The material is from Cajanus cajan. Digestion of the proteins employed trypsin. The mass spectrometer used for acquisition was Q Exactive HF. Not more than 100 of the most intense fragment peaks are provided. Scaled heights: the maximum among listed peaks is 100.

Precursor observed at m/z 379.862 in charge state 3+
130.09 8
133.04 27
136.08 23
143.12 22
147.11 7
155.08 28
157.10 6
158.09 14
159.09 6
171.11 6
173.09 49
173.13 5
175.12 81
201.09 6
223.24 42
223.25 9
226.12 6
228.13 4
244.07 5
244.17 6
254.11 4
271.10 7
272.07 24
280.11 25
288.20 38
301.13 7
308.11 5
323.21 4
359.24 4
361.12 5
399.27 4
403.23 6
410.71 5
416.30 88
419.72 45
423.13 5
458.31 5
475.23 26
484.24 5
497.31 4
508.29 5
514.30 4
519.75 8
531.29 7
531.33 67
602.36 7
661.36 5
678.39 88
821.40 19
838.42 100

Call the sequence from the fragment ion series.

The precursor appears at m/z 379.862 with charge 3+; its neutral mass is 1136.564 Da.

From a start of water plus a proton (19.018), the y ions read from the C-terminal end:
y1 175.12: +156.10 = R
y2 288.20: +113.08 = L/I
y3 416.30: +128.10 = K
y4 531.33: +115.03 = D
y5 678.39: +147.06 = F
y6 838.42: +160.03 = C(+57.02)
Beyond the last y ion, up to the whole peptide (MH+): 299.15 = a mass that would fit L/I + W

The steps fix <gap 299.15>C(cam)FDKLR, where a mass stands for residues that they leave open. L stands for leucine or isoleucine, which have the same mass.

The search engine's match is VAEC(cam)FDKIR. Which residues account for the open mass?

- VAE: calculated 299.148, observed 299.15
Peptide mass: 1136.565 Da (calculated).

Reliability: secure
Fragment annotation: y6 838.42; y5 678.39; y3 416.30; y1 175.12; y4 531.33; internal-AE-CO 173.09; y6²⁺ 419.72; y2 288.20; imm(C(cam)) 133.04; y7-H2O²⁺ 475.23; internal-C(cam)F-CO 280.11; a2 143.12; y6-NH3 821.40; y1-NH3 158.09; y8²⁺ 519.75; internal-AE 201.09; b2 171.11; internal-AEC(cam) 361.12; y7²⁺ 484.24; internal-C(cam)FD 423.13; y5-NH3 661.36; y6-H2O²⁺ 410.71; internal-C(cam)F 308.11; y3-NH3 399.27; y4-NH3 514.30